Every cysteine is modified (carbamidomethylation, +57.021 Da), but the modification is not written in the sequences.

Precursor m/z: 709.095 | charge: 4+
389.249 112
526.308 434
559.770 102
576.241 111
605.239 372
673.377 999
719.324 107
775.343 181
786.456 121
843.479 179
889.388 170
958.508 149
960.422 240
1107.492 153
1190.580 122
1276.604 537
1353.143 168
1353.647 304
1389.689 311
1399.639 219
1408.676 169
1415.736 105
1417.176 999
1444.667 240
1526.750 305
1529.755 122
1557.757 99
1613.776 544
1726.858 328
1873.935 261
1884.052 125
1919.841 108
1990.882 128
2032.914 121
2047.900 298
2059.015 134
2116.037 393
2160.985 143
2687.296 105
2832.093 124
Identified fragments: 389.249 is y3; 526.308 is y4; 559.770 is y9(2+); 605.239 is b7; 673.377 is y5; 775.343 is b9; 786.456 is y6; 843.479 is y7; 889.388 is b10; 958.508 is y8; 960.422 is b11; 1107.492 is b12; 1276.604 is y11; 1353.143 is y25(2+); 1353.647 is y25(2+) M+1; 1389.689 is y12; 1417.176 is prec(2+); 1444.667 is b15; 1526.750 is y13; 1529.755 is a16; 1557.757 is b16; 1613.776 is y14; 1726.858 is y15; 1873.935 is y16; 1990.882 is b20; 2047.900 is b21; 2059.015 is y18; 2116.037 is y19; 2160.985 is b22; 2687.296 is y25-H2O
Putative peptide: GAHN[Ammonia-loss]GQGLGNAFLSHISACDGIFHLTR - 0.45; GAHNGQ[Ammonia-loss]GLGNAFLSHISACDGIFHLTR - 0.25
Precursor neutral mass: 2832.351 Da

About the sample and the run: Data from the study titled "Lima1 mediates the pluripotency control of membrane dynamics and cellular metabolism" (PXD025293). Taxonomy: Mus musculus. The study examines the role of Lima1 in mouse embryos and pluripotent stem cells, including its control by the naive pluripotency circuit and its function in membrane blebbing and mitochondrial energetics. This proteomics dataset identifies potential Lima1 interactors by proximity-dependent biotinylation followed by enrichment of biotinylated peptides. Recorded for this sample: treatment: proximity-dependent biotinylation of Lima1 interactors; extract: anti-biotin antibody enrichment of biotinylated peptides. Digest: trypsin. Spectra from timsTOF Pro. The software merged each recognised isotope cluster into one peak at charge 1.